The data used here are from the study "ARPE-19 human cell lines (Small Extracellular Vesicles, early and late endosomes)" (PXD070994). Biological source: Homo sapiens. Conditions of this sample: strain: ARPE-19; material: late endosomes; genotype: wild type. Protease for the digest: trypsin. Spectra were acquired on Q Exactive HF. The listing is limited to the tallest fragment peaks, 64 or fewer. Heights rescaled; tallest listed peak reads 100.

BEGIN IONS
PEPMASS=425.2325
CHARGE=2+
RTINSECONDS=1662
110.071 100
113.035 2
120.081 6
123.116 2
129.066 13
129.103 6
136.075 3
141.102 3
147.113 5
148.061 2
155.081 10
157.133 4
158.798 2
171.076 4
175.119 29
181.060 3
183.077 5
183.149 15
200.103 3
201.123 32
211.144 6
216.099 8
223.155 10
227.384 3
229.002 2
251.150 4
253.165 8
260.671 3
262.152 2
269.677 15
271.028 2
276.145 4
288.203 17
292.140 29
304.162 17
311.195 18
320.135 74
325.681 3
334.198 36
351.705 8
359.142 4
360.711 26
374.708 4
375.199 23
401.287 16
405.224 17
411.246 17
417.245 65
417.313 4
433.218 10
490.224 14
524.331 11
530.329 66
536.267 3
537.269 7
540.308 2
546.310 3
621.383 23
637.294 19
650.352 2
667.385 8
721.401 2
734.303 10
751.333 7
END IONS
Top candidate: [-17.0265]-QAHILRE
Confidence: 99%
PTMs: cyclisation to pyroglutamate on the N-terminus; Theoretical neutral mass: 848.4505 Da; Intensity explained: 56%; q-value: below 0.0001; Protein: Sugar phosphate exchanger 3 (SLC37A3, Q8NCC5); Species: Homo sapiens; Neutral mass: 848.450 Da; Order not shown by the fragments: Q1-A2
Ions assigned: imm(H) 110.071, y1 148.061, a2 155.081, b2 183.077, internal HI-CO 223.155, internal HI 251.150, a3 292.140, y2 304.162, b3 320.135, y5-NH3++ 325.681, y5++ 334.198, b6++ 351.705, y6-H2O++ 360.711, a4 405.224, y3 417.245, b4 433.218, y4 530.329, b5 546.310, y5-NH3 650.352, y5 667.385, y6-NH3 721.401